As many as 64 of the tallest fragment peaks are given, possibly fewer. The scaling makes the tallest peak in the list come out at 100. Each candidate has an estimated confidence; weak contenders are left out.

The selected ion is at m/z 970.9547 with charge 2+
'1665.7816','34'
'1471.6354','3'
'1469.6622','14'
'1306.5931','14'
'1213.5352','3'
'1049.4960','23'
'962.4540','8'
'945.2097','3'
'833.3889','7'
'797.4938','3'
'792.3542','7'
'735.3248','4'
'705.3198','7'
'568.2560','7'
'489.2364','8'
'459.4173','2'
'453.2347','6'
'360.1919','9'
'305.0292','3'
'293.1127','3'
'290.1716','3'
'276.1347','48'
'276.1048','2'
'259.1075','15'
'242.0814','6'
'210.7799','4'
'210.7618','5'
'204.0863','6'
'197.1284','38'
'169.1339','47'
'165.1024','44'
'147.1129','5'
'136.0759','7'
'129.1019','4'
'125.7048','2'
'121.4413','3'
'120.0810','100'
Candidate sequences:
#1 FQPVYEQSGLSHDYE(me)K: 90%
Mods: methylation on E15 | Theoretical neutral mass: 1939.8952 Da | Explained intensity: 83% | Bond coverage: 11 of 15 | Protein: 2-oxoglutarate dehydrogenase E1 component (odhA, P23129) | Taxon: Bacillus subtilis
Peaks accounted for:
- 147.1129: y1
- 290.1716: y2
- 453.2347: y3
- 568.2560: y4
- 705.3198: y5
- 792.3542: y6
- 962.4540: y8
- 1049.4960: y9
- 1306.5931: y11
- 1469.6622: y12
- 735.3248: y12 2+
- 1665.7816: y14
- 833.3889: y14 2+
- 276.1347: b2
- 129.1019: y1-H2O
- 259.1075: b2-NH3
- 1471.6354: b13-NH3
- 169.1339: internal-PV-CO
- 197.1284: internal-PV
- 293.1127: internal-YE
- 360.1919: internal-PVY
- 489.2364: internal-PVYE
- 120.0810: imm F
- 136.0759: imm Y

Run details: Sampled organism(s): Bacillus subtilis subsp. subtilis str. 168. The sample: strain: 168. Protein cleavage by trypsin. These spectra were measured on Q Exactive.